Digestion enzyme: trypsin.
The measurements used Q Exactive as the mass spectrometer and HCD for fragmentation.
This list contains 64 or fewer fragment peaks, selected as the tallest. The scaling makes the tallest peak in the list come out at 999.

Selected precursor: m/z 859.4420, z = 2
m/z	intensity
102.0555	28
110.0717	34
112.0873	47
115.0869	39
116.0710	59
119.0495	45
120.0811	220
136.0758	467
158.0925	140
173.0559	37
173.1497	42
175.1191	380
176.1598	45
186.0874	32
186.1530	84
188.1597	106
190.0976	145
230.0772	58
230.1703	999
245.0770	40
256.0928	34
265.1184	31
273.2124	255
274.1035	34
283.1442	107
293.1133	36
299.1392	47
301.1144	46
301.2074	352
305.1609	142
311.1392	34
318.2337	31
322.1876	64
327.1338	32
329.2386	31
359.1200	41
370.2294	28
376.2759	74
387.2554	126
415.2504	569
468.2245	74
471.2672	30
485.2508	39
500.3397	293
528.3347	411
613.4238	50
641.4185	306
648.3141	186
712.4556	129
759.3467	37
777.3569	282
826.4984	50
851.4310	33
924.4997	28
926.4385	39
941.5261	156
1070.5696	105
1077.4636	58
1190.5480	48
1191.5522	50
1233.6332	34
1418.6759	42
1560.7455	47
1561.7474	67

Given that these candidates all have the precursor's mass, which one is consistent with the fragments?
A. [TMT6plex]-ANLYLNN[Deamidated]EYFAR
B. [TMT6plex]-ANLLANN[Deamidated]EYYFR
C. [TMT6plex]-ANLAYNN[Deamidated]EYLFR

Answer: B
Matched b and y ions per candidate: 5 for A, 16 for B and 6 for C.

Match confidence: firm, 99%
Labelled peaks: 102.0555 = imm. E; 112.0873 = imm. R-NH3; 120.0811 = imm. F; 136.0758 = imm. Y; 158.0925 = y1-NH3; 175.1191 = y1; 186.0874 = internal-AN; 230.0772 = internal-NN[Deamidated]; 230.1703 = cleaved tag; 245.0770 = internal-N[Deamidated]E; 265.1184 = internal-EY-CO; 273.2124 = a1; 283.1442 = internal-YF-CO; 293.1133 = internal-EY; 299.1392 = internal-YY-CO; 301.1144 = internal-ANN[Deamidated]; 301.2074 = b1; 305.1609 = y2-NH3; 311.1392 = internal-YF; 322.1876 = y2; 327.1338 = internal-YY; 359.1200 = internal-NN[Deamidated]E; 387.2554 = a2; 415.2504 = b2; 468.2245 = y3-NH3; 485.2508 = y3; 500.3397 = a3; 528.3347 = b3; 613.4238 = a4; 641.4185 = b4; 648.3141 = y4; 712.4556 = b5; 759.3467 = y5-H2O; 777.3569 = y5; 826.4984 = b6; 924.4997 = b7-NH3; 941.5261 = b7; 1070.5696 = b8; 1077.4636 = y8; 1190.5480 = y9; 1191.5522 = y9 iso1; 1233.6332 = b9